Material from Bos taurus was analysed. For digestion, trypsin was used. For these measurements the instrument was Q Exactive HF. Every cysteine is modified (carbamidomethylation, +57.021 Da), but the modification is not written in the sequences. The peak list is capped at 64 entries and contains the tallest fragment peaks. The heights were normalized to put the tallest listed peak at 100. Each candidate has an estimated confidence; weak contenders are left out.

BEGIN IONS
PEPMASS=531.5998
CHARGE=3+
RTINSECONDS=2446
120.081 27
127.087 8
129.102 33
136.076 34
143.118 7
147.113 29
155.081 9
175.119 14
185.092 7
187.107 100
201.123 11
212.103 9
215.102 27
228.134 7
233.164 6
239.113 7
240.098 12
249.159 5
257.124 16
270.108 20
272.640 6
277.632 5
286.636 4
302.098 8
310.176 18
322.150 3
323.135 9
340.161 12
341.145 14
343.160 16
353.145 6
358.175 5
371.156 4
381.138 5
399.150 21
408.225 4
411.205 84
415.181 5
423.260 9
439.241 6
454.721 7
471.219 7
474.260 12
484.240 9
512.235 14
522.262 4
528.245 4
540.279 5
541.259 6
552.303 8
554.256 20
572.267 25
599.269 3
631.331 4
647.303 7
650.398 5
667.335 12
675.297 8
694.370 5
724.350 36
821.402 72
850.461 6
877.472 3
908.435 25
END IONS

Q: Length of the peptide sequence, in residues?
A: 14 residues.

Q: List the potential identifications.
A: DVQQTLSPGDELYK
Confidence in the match: high
Close rivals: none

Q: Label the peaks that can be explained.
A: 127.087 [internal PG-CO], 129.102 [y1-H2O], 136.076 [imm(Y)], 147.113 [y1], 155.081 [internal PG], 185.092 [internal SP], 187.107 [a2], 201.123 [internal LS], 215.102 [b2], 228.134 [internal VQ], 257.124 [internal QQ], 270.108 [internal PGD], 302.098 [internal GDE], 310.176 [y2], 343.160 [b3], 399.150 [internal PGDE], 411.205 [y7^2+], 415.181 [internal GDEL], 423.260 [y3], 454.721 [y8^2+], 471.219 [b4], 512.235 [internal PGDEL], 552.303 [y4], 554.256 [b5-H2O], 572.267 [b5], 667.335 [y5], 675.297 [internal PGDELY], 724.350 [y6], 821.402 [y7], 908.435 [y8]

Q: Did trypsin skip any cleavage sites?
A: Count: 0.

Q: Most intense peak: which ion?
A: m/z 187.107 represents a2, namely the first 2 residues (DV), charge 1+, minus CO.